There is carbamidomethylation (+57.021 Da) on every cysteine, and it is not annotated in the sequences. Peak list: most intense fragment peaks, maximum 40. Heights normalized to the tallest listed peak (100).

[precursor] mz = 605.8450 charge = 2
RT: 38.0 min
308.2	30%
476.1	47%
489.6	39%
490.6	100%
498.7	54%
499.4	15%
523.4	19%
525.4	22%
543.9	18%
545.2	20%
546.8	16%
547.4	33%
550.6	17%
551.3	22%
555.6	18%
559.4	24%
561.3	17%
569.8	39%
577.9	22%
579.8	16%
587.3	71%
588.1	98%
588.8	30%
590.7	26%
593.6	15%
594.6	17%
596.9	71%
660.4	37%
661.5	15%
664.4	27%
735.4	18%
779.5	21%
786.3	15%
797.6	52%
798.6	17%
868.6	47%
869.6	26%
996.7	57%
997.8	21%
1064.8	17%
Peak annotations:
476.1: y4
547.4: y5 +A
660.4: y6 +I
797.6: y7 +H
868.6: y8 +A
996.7: y9 +Q
498.7: y9²⁺
555.6: y10²⁺ +I
551.3: b5
664.4: b6 +I
735.4: b7 +A
1064.8: b10 +SLE
779.5: y7-H2O
596.9: precursor-H2O²⁺
661.5: y6 isotope
798.6: y7 isotope
869.6: y8 isotope
997.8: y9 isotope
Sequences that fit:
1. TIQAHIASLEK, 0.99
Monoisotopic mass: 1209.6717 Da
Explained intensity: 47%
Bond coverage: 8 of 10

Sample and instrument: Peptides were generated by digestion with trypsin. These spectra were measured on LTQ Orbitrap Elite. Fragment tolerance: 0.5 m/z.